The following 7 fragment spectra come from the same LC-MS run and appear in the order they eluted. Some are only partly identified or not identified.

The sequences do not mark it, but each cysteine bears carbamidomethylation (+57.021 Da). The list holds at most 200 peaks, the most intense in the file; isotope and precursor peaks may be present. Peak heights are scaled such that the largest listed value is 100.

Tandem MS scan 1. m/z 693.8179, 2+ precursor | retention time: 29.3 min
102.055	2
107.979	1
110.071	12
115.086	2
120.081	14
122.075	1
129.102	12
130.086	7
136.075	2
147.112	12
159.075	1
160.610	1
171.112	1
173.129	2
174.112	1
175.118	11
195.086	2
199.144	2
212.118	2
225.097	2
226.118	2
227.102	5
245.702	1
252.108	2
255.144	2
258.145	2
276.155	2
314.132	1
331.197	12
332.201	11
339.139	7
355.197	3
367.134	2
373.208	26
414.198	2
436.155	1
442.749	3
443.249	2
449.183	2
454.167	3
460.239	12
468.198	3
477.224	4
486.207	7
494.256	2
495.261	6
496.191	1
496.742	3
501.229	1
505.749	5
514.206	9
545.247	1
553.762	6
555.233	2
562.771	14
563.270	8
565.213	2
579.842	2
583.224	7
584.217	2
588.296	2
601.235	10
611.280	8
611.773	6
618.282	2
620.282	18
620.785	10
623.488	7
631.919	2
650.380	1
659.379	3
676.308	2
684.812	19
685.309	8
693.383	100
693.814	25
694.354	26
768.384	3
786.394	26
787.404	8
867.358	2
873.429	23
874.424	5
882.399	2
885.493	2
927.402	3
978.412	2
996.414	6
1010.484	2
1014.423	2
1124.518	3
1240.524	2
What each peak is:
| m/z | ion |
|---|---|
| 147.112 | y1 |
| 276.155 | y2 |
| 373.208 | y3 |
| 460.239 | y4 |
| 588.296 | y5 |
| 786.394 | y7 |
| 873.429 | y8 |
| 1010.484 | y9 |
| 505.749 | y9(2+) |
| 1124.518 | y11 |
| 562.771 | y11(2+) |
| 620.282 | y12(2+) |
| 514.206 | b5 |
| 601.235 | b6 |
| 927.402 | b9 |
| 1014.423 | b10 |
| 1240.524 | b12 |
| 129.102 | y1-18 |
| 130.086 | y1-17 |
| 258.145 | y2-18 |
| 355.197 | y3-18 |
| 768.384 | y7-18 |
| 496.742 | y9-18(2+) |
| 553.762 | y11-18(2+) |
| 611.280 | y12-18(2+) |
| 611.773 | y12-17(2+) |
| 496.191 | b5-18 |
| 583.224 | b6-18 |
| 584.217 | b6-17 |
| 996.414 | b10-18 |
| 486.207 | a5 |
| 684.812 | precursor-18(2+) |
| 693.814 | precursor(2+) |
| 195.086 | int(GH) |
| 225.097 | int(HS) |
| 227.102 | int(PE) |
| 252.108 | int(GGH) |
| 314.132 | int(SPE) |
| 339.139 | int(GGHS) |
| 367.134 | int(N[Deamidated]GGH) |
| 414.198 | int(SPTQ) |
| 102.055 | immonium E |
| 110.071 | immonium H |
| 120.081 | immonium F |
| 563.270 | y11(2+) isotope |
| 620.785 | y12(2+) isotope |
| 685.309 | precursor-18(2+) isotope |
| 787.404 | y7 isotope |
Sequence: FN[Deamidated]GGHSPTQSPEK, 99%

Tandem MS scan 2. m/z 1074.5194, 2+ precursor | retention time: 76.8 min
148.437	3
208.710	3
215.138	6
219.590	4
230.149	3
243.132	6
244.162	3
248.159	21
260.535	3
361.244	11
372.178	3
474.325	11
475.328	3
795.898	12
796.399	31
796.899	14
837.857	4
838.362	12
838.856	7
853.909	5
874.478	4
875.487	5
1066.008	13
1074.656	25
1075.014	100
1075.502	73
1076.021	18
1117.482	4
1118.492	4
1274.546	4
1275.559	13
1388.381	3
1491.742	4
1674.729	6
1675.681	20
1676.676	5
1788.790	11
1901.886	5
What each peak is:
| m/z | ion |
|---|---|
| 248.159 | y2 |
| 361.244 | y3 |
| 474.325 | y4 |
| 874.478 | y8 |
| 795.898 | y15(2+) |
| 243.132 | b2 |
| 372.178 | b3 |
| 1274.546 | b12 |
| 1674.729 | b16 |
| 837.857 | b16(2+) |
| 230.149 | y2-18 |
| 215.138 | a2 |
| 1066.008 | precursor-17(2+) |
| 475.328 | y4 isotope |
| 875.487 | y8 isotope |
Sequence: IEEAN[Deamidated]GRETTGDGEVDLLTK, 40%; anything else, 60%

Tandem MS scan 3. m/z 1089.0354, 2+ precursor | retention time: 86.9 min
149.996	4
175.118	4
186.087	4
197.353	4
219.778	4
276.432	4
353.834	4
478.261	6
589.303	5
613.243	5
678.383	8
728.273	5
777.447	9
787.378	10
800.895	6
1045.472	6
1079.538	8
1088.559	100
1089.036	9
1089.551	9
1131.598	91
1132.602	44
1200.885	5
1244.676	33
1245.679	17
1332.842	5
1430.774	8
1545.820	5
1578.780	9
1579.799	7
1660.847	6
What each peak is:
| m/z | ion |
|---|---|
| 175.118 | y1 |
| 478.261 | y4 |
| 678.383 | y6 |
| 777.447 | y7 |
| 1131.598 | y10 |
| 1244.676 | y11 |
| 1430.774 | y13 |
| 1545.820 | y14 |
| 1660.847 | y15 |
| 1045.472 | b9 |
| 613.243 | b5-18 |
| 728.273 | b6-18 |
| 1079.538 | precursor-18(2+) |
| 1132.602 | y10 isotope |
| 1245.679 | y11 isotope |
Sequence: EEKEDDSVLPQEVSITTTR isolated at M+1, 99%

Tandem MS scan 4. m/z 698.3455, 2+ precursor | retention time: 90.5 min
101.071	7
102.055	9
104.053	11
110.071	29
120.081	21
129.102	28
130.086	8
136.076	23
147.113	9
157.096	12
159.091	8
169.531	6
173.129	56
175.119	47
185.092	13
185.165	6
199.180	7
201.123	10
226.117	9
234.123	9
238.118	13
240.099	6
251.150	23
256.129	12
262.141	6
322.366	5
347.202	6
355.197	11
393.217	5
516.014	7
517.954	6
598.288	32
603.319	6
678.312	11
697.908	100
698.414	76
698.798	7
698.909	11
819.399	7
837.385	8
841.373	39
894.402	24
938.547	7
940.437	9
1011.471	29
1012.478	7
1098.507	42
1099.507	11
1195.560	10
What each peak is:
| m/z | ion |
|---|---|
| 147.113 | y1 |
| 262.141 | y2 |
| 678.312 | y5 |
| 841.373 | y6 |
| 940.437 | y7 |
| 1011.471 | y8 |
| 1098.507 | y9 |
| 1195.560 | y10 |
| 598.288 | y10(2+) |
| 201.123 | b2 |
| 129.102 | y1-18 |
| 130.086 | y1-17 |
| 173.129 | a2 |
| 157.096 | int(PS-28) |
| 185.092 | int(PS) |
| 238.118 | int(PSA-18) |
| 256.129 | int(PSA) |
| 355.197 | int(PSAV) |
| 136.076 | immonium Y |
| 1012.478 | y8 isotope |
| 1099.507 | y9 isotope |
Sequence: SLPSAVYCIE[Methyl]DK, 80%; SLPSAVYCIED[Methyl]K, 5%

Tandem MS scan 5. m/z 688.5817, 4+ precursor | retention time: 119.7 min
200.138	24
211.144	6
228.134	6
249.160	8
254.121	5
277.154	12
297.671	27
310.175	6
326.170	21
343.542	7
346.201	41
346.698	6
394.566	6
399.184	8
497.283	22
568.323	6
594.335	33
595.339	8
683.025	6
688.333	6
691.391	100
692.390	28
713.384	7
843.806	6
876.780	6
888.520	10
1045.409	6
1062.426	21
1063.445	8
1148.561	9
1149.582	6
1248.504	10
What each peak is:
| m/z | ion |
|---|---|
| 497.283 | y4 |
| 594.335 | y5 |
| 297.671 | y5(2+) |
| 691.391 | y6 |
| 346.201 | y6(2+) |
| 1062.426 | b9 |
| 1248.504 | b10 |
| 1045.409 | b9-17 |
| 688.333 | precursor(4+) |
| 211.144 | int(PI) |
| 326.170 | int(PID) |
| 595.339 | y5 isotope |
| 692.390 | y6 isotope |
Sequence: QNSHFSTMEWPIDGGTSLAPPPPQR isolated at M+1, 60%; anything else, 40%

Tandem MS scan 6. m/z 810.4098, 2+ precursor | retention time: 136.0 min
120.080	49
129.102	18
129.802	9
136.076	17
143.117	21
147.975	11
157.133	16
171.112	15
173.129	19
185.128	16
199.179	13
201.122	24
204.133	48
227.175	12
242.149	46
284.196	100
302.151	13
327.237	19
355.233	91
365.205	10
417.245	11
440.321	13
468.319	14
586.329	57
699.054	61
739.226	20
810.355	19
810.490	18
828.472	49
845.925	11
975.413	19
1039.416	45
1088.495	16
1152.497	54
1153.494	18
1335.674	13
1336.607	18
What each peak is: no assignments
Sequence: unknown

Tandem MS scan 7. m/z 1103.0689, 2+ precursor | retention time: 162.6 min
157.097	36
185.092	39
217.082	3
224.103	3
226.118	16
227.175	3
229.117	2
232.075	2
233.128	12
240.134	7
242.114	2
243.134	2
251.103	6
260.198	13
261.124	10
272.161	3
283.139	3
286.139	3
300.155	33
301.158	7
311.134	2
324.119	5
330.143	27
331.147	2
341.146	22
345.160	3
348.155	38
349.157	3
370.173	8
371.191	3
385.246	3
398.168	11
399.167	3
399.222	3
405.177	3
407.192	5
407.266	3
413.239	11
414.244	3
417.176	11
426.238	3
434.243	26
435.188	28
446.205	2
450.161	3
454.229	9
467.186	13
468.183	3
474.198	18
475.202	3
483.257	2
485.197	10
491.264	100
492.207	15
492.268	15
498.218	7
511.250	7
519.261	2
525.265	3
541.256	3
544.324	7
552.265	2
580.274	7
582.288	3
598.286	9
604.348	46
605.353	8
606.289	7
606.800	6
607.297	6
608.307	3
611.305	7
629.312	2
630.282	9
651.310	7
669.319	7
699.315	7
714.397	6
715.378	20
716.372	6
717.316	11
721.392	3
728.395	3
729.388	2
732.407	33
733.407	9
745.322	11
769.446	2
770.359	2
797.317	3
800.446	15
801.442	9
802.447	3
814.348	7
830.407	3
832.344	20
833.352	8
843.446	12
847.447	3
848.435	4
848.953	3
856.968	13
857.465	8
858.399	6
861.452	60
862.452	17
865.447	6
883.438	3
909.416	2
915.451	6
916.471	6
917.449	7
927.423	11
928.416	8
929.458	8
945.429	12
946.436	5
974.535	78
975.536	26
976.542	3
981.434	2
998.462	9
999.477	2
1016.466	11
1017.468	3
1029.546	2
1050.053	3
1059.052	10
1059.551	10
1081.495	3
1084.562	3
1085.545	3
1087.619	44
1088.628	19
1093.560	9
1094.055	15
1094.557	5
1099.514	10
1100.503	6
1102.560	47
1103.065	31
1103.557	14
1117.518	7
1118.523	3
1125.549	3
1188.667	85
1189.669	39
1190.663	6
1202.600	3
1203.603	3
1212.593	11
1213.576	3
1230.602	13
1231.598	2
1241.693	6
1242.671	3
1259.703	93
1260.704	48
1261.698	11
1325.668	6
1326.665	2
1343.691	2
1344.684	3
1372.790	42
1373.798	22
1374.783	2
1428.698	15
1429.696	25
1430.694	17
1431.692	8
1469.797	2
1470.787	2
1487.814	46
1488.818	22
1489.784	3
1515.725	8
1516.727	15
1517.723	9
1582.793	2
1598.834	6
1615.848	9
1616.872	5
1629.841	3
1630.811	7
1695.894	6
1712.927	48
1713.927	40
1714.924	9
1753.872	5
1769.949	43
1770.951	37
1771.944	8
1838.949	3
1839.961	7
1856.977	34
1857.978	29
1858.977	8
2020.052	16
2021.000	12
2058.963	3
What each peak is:
| m/z | ion |
|---|---|
| 861.452 | y8 |
| 974.535 | y9 |
| 1087.619 | y10 |
| 1188.667 | y11 |
| 1259.703 | y12 |
| 945.429 | b8 |
| 1016.466 | b9 |
| 1117.518 | b10 |
| 1230.602 | b11 |
| 1343.691 | b12 |
| 729.388 | y7-17 |
| 843.446 | y8-18 |
| 1241.693 | y12-18 |
| 1242.671 | y12-17 |
| 814.348 | b7-17 |
| 927.423 | b8-18 |
| 998.462 | b9-18 |
| 1099.514 | b10-18 |
| 1100.503 | b10-17 |
| 1212.593 | b11-18 |
| 1213.576 | b11-17 |
| 1325.668 | b12-18 |
| 1093.560 | precursor-18(2+) |
| 1094.055 | precursor-17(2+) |
| 426.238 | int(LQSP) |
| 862.452 | y8 isotope |
| 946.436 | b8 isotope |
| 975.536 | y9 isotope |
| 976.542 | y9 2nd isotope |
| 1017.468 | b9 isotope |
| 1088.628 | y10 isotope |
| 1094.557 | precursor-17(2+) isotope |
| 1118.523 | b10 isotope |
| 1189.669 | y11 isotope |
| 1190.663 | y11 2nd isotope |
| 1231.598 | b11 isotope |
| 1260.704 | y12 isotope |
| 1261.698 | y12 2nd isotope |
| 1326.665 | b12-18 isotope |
| 1344.684 | b12 isotope |
Sequence: FLQSPEENATLLDPTKGSTR isolated at M+1, 25%; FLQSPEENTALLDPTKGSTR isolated at M+1, 10%; anything else, 65%

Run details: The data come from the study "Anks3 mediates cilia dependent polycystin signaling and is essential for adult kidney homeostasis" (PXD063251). The sample is from Mus musculus. The sample: strain: Pkd1 flox/flox; Pax8rtTA; TetOCre; material: primary kidney cell culture; extract: anti-Anks3 immunoprecipitate, 75 kDa gel band. Digested with trypsin. Measurements were performed with Q Exactive Plus as the instrument.